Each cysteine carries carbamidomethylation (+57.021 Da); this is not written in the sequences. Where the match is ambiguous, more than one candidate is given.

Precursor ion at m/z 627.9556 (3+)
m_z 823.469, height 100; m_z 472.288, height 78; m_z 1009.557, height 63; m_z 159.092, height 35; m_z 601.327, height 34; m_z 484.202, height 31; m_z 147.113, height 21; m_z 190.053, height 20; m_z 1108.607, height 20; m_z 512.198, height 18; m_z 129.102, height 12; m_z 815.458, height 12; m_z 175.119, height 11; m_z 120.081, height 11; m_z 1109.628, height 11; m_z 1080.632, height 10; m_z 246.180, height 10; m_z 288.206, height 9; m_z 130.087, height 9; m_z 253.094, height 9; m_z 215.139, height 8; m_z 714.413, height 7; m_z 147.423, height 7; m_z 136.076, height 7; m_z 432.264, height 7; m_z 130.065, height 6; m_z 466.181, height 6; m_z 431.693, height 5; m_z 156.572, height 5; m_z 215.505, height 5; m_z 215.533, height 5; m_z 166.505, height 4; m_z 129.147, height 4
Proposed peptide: [+42.0106]-M[+15.9949]EDNKDFETLEPSLR - 0.99
Mods: acetylation on the N-terminus and oxidation on M1
Molecular formula: C79H124N20O31S
Theoretical neutral mass: 1880.8462 Da
Share of listed intensity explained: 31%
Precursor neutral mass: 1880.845 Da
Order not shown by the fragments: E2-E8, P12-S13
Fragment annotation:
Imm-F: 120.081
y1+: 175.119
b1+: 190.053
y2+: 288.206
y4+: 472.288
y5+: 601.327
y6+: 714.413
y7+: 815.458

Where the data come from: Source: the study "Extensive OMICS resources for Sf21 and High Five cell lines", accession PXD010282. The study covers Spodoptera frugiperda and Trichoplusia ni. Conditions of this sample: strain: High Five; material: cells; extract: tryptic peptides, high pH reversed-phase prefractionated; method: MaxQuant Andromeda peak list, HCD FTMS. enzyme=trypsin. Processing: isotope clusters collapsed and converted to charge 1; other peaks left as measured.